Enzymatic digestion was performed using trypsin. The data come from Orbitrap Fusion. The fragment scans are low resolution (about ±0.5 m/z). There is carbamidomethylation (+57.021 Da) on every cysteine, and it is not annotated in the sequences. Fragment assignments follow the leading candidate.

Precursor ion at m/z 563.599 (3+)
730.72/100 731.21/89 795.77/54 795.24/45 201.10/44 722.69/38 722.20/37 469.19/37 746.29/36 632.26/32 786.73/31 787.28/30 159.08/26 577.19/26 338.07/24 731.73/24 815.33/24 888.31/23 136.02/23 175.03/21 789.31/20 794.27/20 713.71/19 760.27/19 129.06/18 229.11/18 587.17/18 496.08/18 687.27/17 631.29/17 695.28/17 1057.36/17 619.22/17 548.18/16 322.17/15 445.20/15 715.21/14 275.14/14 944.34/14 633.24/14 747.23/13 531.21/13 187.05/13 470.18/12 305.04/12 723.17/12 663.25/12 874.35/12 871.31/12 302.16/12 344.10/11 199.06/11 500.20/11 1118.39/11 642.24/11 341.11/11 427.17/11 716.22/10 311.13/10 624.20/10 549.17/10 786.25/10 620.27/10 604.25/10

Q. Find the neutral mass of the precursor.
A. The neutral mass is 1687.775 Da, from (m/z − 1.00728) × 3.

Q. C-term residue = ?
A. Arginine [R].

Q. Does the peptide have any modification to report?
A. No, none.

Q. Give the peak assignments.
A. {"y(1) +R": 175.03, "y(2) +F": 322.17, "y(3) +F": 469.19, "y(4) +Y": 632.26, "y(5) +N": 746.29, "y(6) +Q": 874.35, "y(8) +DE": 1118.39, "y(10)^2 +WR": 730.72, "y(11)^2 +E": 795.77, "b(2) +VE": 229.11, "b(6)": 815.33, "b(8) +QN": 1057.36, "a(2)": 201.10, "imm(Y)": 136.02, "imm(W)": 159.08, "y(3)+i": 470.18, "y(4)+i": 633.24, "y(5)+i": 747.23}

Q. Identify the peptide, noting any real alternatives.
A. VEWRDEQNYFFR, confident, 99%

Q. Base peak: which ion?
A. The ion y(10)^2 gives the peak at m/z 730.72; it corresponds to the last 10 residues (WRDEQNYFFR), charge 2+.